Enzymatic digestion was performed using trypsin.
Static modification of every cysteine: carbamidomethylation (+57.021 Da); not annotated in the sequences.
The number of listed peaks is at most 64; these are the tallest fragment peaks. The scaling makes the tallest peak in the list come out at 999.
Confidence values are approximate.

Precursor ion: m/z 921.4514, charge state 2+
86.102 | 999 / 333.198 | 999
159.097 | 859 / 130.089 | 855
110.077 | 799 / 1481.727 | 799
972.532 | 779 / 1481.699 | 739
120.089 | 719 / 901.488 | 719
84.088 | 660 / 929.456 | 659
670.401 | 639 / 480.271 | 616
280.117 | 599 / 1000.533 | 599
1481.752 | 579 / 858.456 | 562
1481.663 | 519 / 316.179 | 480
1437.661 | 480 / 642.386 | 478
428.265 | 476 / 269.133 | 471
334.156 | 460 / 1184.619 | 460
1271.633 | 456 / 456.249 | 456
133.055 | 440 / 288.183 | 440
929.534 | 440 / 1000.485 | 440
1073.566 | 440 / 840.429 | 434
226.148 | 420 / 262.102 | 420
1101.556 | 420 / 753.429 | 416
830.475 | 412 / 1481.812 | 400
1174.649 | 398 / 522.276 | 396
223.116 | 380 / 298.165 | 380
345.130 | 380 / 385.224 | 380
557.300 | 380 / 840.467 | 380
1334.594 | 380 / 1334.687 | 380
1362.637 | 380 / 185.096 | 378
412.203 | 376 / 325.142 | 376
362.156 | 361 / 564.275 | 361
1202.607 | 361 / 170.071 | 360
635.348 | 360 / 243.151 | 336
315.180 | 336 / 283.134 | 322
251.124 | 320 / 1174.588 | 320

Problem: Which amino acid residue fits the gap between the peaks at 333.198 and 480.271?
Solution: That is a gap of 147.073, so it matches phenylalanine (F) (residue mass 147.068).

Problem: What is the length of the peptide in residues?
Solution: 16 residues in total.

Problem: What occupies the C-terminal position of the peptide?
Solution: That is lysine (K).

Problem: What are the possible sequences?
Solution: ERGITITSAATTCFWK - high

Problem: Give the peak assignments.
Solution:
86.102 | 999 unknown / 333.198 | 999 y2
159.097 | 859 unknown / 130.089 | 855 y1-NH3
110.077 | 799 unknown / 1481.727 | 799 unknown
972.532 | 779 a10 / 1481.699 | 739 unknown
120.089 | 719 unknown / 901.488 | 719 unknown
84.088 | 660 unknown / 929.456 | 659 unknown
670.401 | 639 b6 / 480.271 | 616 y3
280.117 | 599 unknown / 1000.533 | 599 b10
1481.752 | 579 y13-H2O / 858.456 | 562 b8
1481.663 | 519 unknown / 316.179 | 480 int(TIT)
1437.661 | 480 unknown / 642.386 | 478 a6
428.265 | 476 unknown / 269.133 | 471 b2-NH3
334.156 | 460 unknown / 1184.619 | 460 b12-H2O
1271.633 | 456 unknown / 456.249 | 456 b4
133.055 | 440 unknown / 288.183 | 440 unknown
929.534 | 440 b9 / 1000.485 | 440 unknown
1073.566 | 440 unknown / 840.429 | 434 unknown
226.148 | 420 unknown / 262.102 | 420 unknown
1101.556 | 420 b11 / 753.429 | 416 b7-H2O
830.475 | 412 a8 / 1481.812 | 400 unknown
1174.649 | 398 unknown / 522.276 | 396 unknown
223.116 | 380 unknown / 298.165 | 380 unknown
345.130 | 380 unknown / 385.224 | 380 unknown
557.300 | 380 b5 / 840.467 | 380 b8-H2O
1334.594 | 380 unknown / 1334.687 | 380 unknown
1362.637 | 380 b13 / 185.096 | 378 unknown
412.203 | 376 unknown / 325.142 | 376 unknown
362.156 | 361 unknown / 564.275 | 361 unknown
1202.607 | 361 b12 / 170.071 | 360 unknown
635.348 | 360 unknown / 243.151 | 336 unknown
315.180 | 336 a3 / 283.134 | 322 unknown
251.124 | 320 unknown / 1174.588 | 320 unknown